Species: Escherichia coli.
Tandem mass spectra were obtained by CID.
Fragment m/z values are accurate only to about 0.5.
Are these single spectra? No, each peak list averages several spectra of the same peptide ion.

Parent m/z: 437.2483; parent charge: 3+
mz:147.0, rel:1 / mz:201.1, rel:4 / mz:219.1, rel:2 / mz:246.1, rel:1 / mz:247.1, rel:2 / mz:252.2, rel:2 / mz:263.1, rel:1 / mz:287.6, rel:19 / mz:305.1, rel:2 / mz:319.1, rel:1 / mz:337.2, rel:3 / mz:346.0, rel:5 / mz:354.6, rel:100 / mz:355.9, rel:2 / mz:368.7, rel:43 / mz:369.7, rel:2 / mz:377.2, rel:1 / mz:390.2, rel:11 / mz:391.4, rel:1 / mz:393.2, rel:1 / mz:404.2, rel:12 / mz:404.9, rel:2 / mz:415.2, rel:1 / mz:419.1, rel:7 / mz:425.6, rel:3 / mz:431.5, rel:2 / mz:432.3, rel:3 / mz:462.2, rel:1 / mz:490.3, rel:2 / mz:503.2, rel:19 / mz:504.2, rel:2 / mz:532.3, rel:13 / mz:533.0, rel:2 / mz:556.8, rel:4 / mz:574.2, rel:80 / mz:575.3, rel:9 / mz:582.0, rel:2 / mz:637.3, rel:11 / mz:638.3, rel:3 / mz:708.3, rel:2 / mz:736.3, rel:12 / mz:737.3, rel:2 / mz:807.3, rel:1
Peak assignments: {"432.3": "y3", "503.2": "y4", "574.2": "y5", "287.6": "y5++", "337.2": "y6++", "532.3": "y9++", "582.0": "y10++", "247.1": "b2", "637.3": "b5", "736.3": "b6", "368.7": "b6++", "404.2": "b7++", "533.0": "b9++", "504.2": "y4 isotope", "575.3": "y5 isotope", "638.3": "b5 isotope", "737.3": "b6 isotope"}
Sequences that fit:
* FVKDFVAAWVK: firm
Modified residues: none; Molecular formula: C66H96N14O14; Bonds covered: 7 of 10; Source protein: Catalase-peroxidase (katG, P13029); Order not shown by the fragments: K3-F5, V10-K11